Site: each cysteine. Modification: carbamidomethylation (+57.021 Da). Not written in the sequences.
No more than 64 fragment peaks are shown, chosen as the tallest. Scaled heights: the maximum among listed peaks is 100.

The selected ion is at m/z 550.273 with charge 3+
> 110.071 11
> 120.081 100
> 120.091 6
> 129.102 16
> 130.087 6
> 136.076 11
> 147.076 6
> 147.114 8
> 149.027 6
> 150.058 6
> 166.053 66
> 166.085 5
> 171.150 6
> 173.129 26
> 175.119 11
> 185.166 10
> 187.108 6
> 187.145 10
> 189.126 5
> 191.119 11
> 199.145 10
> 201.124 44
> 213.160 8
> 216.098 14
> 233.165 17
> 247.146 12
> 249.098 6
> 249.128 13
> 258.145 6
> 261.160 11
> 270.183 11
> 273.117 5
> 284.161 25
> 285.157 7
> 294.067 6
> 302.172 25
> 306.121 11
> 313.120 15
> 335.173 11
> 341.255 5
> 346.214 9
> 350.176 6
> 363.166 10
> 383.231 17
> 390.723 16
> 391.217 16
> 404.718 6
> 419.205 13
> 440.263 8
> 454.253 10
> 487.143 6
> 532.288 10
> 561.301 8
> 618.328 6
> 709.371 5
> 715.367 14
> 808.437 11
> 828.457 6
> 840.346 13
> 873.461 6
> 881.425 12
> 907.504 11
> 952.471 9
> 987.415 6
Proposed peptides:
1. HNKDTIVVVDNTFM(+15.99) [possible, 50%]
2. HNKDTLVVVDNTFM(+15.99) [possible, 50%]
Leucine and isoleucine cannot be told apart here.
Ions assigned for the first candidate:
- 166.053: y1+
- 313.120: y2+
- 709.371: b6+
- 808.437: b7+
- 404.718: b7++
- 907.504: b8+
- 454.253: b8++
- 561.301: b10++
- 618.328: b11++
- 363.166: internal NTF
- 110.071: imm(H)
- 120.081: imm(F)

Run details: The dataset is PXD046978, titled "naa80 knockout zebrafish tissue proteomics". Source organism: Danio rerio. The sample: material: gut; genotype: wild type. Protein cleavage by trypsin. The spectra come from Orbitrap Exploris 480, and fragmentation was by HCD.